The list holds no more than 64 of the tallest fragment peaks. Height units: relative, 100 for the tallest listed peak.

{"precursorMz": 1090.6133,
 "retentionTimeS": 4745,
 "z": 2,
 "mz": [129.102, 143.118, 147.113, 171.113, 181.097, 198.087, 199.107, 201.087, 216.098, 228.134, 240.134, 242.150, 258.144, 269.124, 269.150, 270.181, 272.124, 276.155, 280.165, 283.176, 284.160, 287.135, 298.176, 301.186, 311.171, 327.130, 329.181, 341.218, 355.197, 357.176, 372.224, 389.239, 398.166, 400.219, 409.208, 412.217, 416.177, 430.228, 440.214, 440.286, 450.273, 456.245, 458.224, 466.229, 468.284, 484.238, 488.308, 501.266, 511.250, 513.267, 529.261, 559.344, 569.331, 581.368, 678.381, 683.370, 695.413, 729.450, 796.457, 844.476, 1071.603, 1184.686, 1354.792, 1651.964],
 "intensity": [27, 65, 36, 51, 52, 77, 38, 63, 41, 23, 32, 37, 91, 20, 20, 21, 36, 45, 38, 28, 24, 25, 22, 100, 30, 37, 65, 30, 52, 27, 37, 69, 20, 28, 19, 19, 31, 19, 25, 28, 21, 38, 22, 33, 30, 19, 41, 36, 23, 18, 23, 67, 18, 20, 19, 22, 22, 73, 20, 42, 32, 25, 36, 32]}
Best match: ASGIAEPTVGLLNIDGIAVIEK
Certainty: 0.99
Molecular formula: C97H166N24O32
Theoretical neutral mass: 2179.2100 Da
Precursor mass error: +0.9 ppm
Share of listed intensity explained: 61%
Order not fixed by the main ion series: A1-G3, P7-V9, G10-L11, N13-I14, G16-I17
Peak annotations: 147.113 -> y1 +K, 276.155 -> y2 +E, 389.239 -> y3 +I, 488.308 -> y4 +V, 559.344 -> y5 +A, 729.450 -> y7 +GI, 844.476 -> y8 +D, 1071.603 -> y10 +NI, 1184.686 -> y11 +L, 1354.792 -> y13 +GL, 1651.964 -> y16 +PTV, 216.098 -> b3 +ASG, 329.181 -> b4 +I, 400.219 -> b5 +A, 529.261 -> b6 +E, 129.102 -> y1-H2O, 258.144 -> y2-H2O, 198.087 -> b3-H2O, 311.171 -> b4-H2O, 511.250 -> b6-H2O, 301.186 -> a4, 372.224 -> a5, 501.266 -> a6, 242.150 -> internal GIA, 270.181 -> internal VGL, 280.165 -> internal PTV-H2O, 298.176 -> internal PTV, 341.218 -> internal LLN, 355.197 -> internal PTVG, 357.176 -> internal DGIA, 456.245 -> internal LNID, 468.284 -> internal PTVGL, 581.368 -> internal PTVGLL

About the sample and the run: Taxon: Treponema denticola ATCC 35405. Sample conditions: strain: ATCC 35405. Protein cleavage by trypsin. Which instrument? Q Exactive.